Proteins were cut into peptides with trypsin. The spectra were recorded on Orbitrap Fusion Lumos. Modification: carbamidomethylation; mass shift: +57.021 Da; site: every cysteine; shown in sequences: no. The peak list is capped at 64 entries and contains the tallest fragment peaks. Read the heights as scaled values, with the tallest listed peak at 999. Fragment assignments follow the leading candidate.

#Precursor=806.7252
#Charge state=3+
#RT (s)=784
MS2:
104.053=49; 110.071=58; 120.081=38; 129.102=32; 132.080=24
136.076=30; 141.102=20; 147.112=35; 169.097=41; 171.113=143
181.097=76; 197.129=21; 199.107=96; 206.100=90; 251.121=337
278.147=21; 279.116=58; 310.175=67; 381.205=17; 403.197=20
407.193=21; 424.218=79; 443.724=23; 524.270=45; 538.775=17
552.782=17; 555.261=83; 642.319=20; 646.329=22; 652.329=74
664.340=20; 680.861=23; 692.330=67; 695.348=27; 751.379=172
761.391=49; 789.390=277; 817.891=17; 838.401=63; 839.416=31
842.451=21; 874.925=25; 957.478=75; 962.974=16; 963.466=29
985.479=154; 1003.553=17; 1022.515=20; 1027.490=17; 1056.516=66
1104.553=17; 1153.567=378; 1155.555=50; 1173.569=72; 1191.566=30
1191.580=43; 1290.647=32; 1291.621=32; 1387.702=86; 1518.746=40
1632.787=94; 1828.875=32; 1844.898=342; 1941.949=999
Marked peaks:
mz,ion
104.053,M immonium
110.071,H immonium
120.081,F immonium
129.102,y1-H2O
136.076,Y immonium
141.102,int. PA-CO
147.112,y1
169.097,int. PA
171.113,int. PT-CO
181.097,int. PT-H2O
197.129,int. PV
199.107,int. PT
251.121,a2
279.116,b2
310.175,y2
403.197,int. PAFS
407.193,y3-NH3
424.218,y3
524.270,int. PPSLE
555.261,y4
652.329,int. PPSLEQ
692.330,int. PSLEQH
751.379,y6
985.479,y8
1056.516,y9
1153.567,y10
1844.898,y16
1941.949,y17
Top hit: MFPTPPSLEQHPAFSPVMNYK (prob. 99%)
Calculated monoisotopic mass: 2417.1548 Da | Error: -0.4 ppm | Backbone bonds with an ion: 11 of 20